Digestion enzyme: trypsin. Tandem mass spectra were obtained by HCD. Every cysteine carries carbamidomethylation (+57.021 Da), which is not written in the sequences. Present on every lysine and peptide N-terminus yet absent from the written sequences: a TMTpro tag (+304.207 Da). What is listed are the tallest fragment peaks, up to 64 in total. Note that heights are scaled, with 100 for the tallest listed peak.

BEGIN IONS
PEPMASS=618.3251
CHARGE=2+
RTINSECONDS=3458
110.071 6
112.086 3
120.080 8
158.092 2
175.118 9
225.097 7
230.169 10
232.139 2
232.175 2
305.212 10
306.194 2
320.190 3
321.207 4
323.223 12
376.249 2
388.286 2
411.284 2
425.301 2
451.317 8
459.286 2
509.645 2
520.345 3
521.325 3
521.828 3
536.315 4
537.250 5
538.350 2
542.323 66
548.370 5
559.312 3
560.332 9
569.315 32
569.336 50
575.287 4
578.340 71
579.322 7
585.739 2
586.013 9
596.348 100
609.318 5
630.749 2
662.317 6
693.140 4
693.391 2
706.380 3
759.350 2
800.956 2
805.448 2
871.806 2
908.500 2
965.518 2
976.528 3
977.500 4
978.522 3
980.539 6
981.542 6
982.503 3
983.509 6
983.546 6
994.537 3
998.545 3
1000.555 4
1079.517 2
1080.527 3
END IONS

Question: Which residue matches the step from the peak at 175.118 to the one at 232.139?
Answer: Measured gap 57.021 versus residue mass 57.021: a match to glycine (G).

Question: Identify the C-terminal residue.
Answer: That is arginine (R).

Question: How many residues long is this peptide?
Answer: Residue count: 9.

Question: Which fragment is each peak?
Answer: 175.118 y1 +R, 232.139 y2 +G, 596.348 y6, 459.286 b2 +PG, 158.092 y1-NH3, 579.322 y6-NH3, 759.350 y7-H2O, 542.323 b3-H3PO4, 569.336 precursor-H3PO4^2, 609.318 precursor-H2O^2, 112.086 R-NH3 immonium, 305.212 tag ion

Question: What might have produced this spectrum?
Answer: PGT[+79.9663]PPIGGR 0.95